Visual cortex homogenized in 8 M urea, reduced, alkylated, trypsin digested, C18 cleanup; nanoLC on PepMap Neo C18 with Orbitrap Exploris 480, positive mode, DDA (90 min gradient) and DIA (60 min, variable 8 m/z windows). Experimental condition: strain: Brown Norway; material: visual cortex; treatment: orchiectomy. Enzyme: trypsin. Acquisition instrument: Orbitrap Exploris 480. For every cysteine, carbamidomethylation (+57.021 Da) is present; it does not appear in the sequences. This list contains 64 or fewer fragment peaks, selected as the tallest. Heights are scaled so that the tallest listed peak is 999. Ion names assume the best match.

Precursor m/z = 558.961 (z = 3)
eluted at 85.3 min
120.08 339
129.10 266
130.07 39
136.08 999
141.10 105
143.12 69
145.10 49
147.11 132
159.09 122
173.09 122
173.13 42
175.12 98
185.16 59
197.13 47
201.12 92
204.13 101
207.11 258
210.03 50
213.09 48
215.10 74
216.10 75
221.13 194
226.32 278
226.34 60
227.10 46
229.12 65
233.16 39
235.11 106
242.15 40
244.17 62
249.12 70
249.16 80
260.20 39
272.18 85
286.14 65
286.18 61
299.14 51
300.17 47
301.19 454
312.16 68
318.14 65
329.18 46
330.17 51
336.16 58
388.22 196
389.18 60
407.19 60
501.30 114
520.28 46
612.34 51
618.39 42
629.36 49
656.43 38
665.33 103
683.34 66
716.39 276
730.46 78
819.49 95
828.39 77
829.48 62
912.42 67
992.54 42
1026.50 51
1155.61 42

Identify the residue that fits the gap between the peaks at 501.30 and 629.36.
Here the gap is 128.06, a match for glutamine (Q) with its residue mass of 128.06.

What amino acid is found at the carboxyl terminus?
The residue is lysine (K).

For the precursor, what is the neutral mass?
Taking the proton mass 1.00728 off the m/z and then multiplying by 3 gives 1673.861 Da.

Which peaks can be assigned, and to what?
y1-H2O = 129.10; immonium Y = 136.08; internal-TA-CO = 145.10; y1 = 147.11; internal-TA = 173.09; internal-LS-CO = 173.13; internal-LS = 201.12; y2 = 204.13; a2 = 207.11; internal-SQ = 216.10; b2 = 235.11; y5-H2O(2+) = 242.15; internal-TAL = 286.18; y3 = 301.19; b3-H2O = 318.14; internal-LSQ = 329.18; b3 = 336.16; y4 = 388.22; b4-H2O = 389.18; b4 = 407.19; y5 = 501.30; b5 = 520.28; y6-NH3 = 612.34; y6 = 629.36; b6-H2O = 665.33; b6 = 683.34; y7 = 716.39; b7-H2O = 828.39; y8 = 829.48; y9 = 992.54; y10 = 1155.61

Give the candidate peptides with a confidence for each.
AYTALYYLSQLSPGK
Match probability: 99%